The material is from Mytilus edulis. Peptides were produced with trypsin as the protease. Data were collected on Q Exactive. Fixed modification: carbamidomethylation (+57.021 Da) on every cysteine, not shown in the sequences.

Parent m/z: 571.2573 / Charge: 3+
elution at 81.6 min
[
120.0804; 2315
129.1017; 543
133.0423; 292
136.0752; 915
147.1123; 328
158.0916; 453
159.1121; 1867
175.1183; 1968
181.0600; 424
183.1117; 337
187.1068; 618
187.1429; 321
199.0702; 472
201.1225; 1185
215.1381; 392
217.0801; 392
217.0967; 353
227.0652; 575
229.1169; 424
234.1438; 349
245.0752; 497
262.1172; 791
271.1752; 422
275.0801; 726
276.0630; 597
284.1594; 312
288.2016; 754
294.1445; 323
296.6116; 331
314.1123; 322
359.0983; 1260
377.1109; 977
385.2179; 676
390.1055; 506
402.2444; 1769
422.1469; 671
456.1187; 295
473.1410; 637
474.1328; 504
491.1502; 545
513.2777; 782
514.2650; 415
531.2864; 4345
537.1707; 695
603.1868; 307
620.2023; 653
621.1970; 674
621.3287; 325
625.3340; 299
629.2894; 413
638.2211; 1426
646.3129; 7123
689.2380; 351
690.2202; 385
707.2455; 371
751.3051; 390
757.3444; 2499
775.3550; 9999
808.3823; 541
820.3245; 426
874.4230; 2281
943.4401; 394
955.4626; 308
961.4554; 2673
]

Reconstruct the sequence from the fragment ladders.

The precursor's neutral mass is 1710.750 Da, given m/z 571.2573 and charge 3+.

y series, read from the C-terminus, starting from water plus a proton (19.018):
y1 175.1183: +156.1005 = R
y2 288.2016: +113.0833 = L/I
y3 402.2444: +114.0428 = N
y4 531.2864: +129.0420 = E
y5 646.3129: +115.0265 = D
y6 775.3550: +129.0421 = E
y7 874.4230: +99.0680 = V
y8 961.4554: +87.0324 = S
MH+ - last y ion: 750.30 = an unassigned stretch

The b series goes from the N-terminus, and its starting value is a proton (1.007):
b2 262.1172: +261.1099 = maybe F + N; order not shown
b3 422.1469: +160.0297 = C(+57.02)
b4 537.1707: +115.0238 = D
b5 638.2211: +101.0504 = T
b6 751.3051: +113.0840 = L/I

Combined: {261.1099}CDTLSVEDENLR. These steps give only the mass of each gap. L is written for L/I.

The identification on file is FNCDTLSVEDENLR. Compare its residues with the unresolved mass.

The gap of 261.1099 is FN, calculated 261.111.
Calculated mass 1710.752 Da; observed 1710.750 Da.

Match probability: 99%
Identified fragments: 120.0804 = imm F, 133.0423 = imm C(cam), 158.0916 = y1-NH3, 159.1121 = internal SV-CO, 175.1183 = y1, 183.1117 = internal LS-H2O, 187.1068 = internal SV, 187.1429 = internal TL-CO, 199.0702 = internal DT-H2O, 201.1225 = internal LS, 215.1381 = internal TL, 217.0801 = internal DT, 227.0652 = internal ED-H2O, 229.1169 = internal VE, 245.0752 = internal ED, 262.1172 = b2, 271.1752 = y2-NH3, 275.0801 = internal NC, 276.0630 = internal CD, 288.2016 = y2, 359.0983 = internal CDT-H2O, 377.1109 = internal CDT, 385.2179 = y3-NH3, 390.1055 = internal NCD, 402.2444 = y3, 422.1469 = b3, 491.1502 = internal NCDT, 513.2777 = y4-H2O, 514.2650 = y4-NH3, 531.2864 = y4, 537.1707 = b4, 621.1970 = b5-NH3, 629.2894 = y5-NH3, 638.2211 = b5, 646.3129 = y5, 751.3051 = b6, 757.3444 = y6-H2O, 775.3550 = y6, 820.3245 = b7-H2O, 874.4230 = y7, 943.4401 = y8-H2O, 961.4554 = y8